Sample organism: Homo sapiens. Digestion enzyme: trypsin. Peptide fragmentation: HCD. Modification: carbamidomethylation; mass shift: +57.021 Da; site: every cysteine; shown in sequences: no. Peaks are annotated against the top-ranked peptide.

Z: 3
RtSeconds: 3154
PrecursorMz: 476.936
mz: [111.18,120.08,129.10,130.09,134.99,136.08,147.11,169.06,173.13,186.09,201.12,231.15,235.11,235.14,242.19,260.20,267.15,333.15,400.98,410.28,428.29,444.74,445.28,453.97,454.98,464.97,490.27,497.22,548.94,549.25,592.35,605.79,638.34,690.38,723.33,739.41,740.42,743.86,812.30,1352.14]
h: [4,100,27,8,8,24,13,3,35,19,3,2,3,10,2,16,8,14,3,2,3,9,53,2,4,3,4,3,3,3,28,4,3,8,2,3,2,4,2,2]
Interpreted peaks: y1 (147.11), y2 (260.20), y4 (445.28), y5 (592.35), b2 (201.12), b4 (428.29), b6 (690.38), y1-H2O (129.10), y1-NH3 (130.09), y2-H2O (242.19), b4-H2O (410.28), a2 (173.13), int(GQ) (186.09), int(FGQ) (333.15), int(KVFD) (490.27), immonium F (120.08)
Call: SIKVFDFFGQIK
Chance of being right: 0.99
Other candidates: nothing close
Modifications: none; Chemical formula: C70H105N15O17; Calculated mass: 1427.7813 Da; Bonds covered: 7 of 11; Protein's organism: Homo sapiens; Measured neutral mass: 1427.786 Da; Stretches of unproven order: S1-I2, K3-V4, F5-D6, G9-Q10